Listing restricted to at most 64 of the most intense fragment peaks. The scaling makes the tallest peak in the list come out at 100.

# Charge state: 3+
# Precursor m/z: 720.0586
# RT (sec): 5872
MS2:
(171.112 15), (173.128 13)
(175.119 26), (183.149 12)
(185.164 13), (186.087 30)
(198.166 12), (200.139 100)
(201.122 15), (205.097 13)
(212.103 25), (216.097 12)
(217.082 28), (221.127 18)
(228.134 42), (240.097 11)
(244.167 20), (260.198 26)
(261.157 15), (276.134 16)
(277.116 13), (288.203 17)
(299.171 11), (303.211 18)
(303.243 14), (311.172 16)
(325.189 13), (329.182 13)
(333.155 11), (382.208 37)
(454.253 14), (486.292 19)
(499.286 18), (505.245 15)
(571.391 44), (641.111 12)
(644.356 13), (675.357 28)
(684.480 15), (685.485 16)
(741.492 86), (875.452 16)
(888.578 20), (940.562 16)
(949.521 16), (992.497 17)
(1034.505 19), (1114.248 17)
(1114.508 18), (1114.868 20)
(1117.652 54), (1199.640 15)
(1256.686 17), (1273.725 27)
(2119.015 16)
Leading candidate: (+57.02)-GLTAVSNNAGVDNFGLGLLLR 75%
Peaks accounted for:
| m/z | ion |
|---|---|
| 175.12 | y1 |
| 288.20 | y2 |
| 571.39 | y5 |
| 684.48 | y6 |
| 741.49 | y7 |
| 888.58 | y8 |
| 1117.65 | y10 |
| 1273.73 | y12 |
| 228.13 | b2 |
| 329.18 | b3 |
| 499.29 | b5 |
| 1256.69 | y12-17 |
| 311.17 | b3-18 |
| 382.21 | b4-18 |
| 200.14 | a2 |
| 171.11 | int. AV |
| 186.09 | int. NA |
| 205.10 | int. FG |

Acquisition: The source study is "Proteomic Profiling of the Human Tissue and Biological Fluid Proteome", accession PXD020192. The biological material was derived from Homo sapiens. The proteins were cleaved with trypsin. Recorded with HCD fragmentation (instrument: Q Exactive HF).